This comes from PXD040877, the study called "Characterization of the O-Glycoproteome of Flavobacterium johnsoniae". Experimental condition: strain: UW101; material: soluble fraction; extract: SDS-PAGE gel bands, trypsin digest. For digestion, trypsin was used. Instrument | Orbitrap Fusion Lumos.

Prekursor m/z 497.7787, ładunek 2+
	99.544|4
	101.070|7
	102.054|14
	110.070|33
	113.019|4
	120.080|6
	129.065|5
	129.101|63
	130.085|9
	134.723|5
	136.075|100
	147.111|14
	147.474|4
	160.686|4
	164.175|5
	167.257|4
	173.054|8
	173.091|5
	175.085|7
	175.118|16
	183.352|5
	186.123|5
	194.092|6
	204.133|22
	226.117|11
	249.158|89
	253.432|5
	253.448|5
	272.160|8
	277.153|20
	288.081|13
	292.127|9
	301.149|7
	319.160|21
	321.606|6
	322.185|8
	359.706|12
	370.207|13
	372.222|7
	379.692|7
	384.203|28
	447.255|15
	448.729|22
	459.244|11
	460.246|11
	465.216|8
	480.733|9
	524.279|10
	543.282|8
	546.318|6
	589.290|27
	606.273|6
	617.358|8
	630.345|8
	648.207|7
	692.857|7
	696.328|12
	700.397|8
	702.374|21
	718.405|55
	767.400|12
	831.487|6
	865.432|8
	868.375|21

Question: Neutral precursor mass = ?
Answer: 993.543 Da, which is the difference m/z − 1.00728 multiplied by 2.

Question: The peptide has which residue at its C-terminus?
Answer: That is lysine (K).

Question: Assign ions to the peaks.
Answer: 129.101 -> y1-H2O; 130.085 -> y1-NH3; 136.075 -> Y immonium; 147.111 -> y1; 173.054 -> int. N(+0.98)G; 173.091 -> int. TA; 186.123 -> y2-H2O; 204.133 -> y2; 249.158 -> a2; 272.160 -> int. TAV; 277.153 -> b2; 301.149 -> y3-H2O; 319.160 -> y3; 359.706 -> y7(2+); 447.255 -> y4; 546.318 -> y5; 617.358 -> y6; 700.397 -> y7-H2O; 718.405 -> y7; 831.487 -> y8

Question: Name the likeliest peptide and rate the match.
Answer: YLTAVKN(+0.98)GK, 99%

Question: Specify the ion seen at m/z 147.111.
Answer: m/z 147.111 is identified as y1, representing the last residue (K), charge 1+.

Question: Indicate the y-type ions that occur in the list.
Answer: y1, y2, y3, y4, y5, y6, y7 and y8.

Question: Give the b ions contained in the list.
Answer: b2.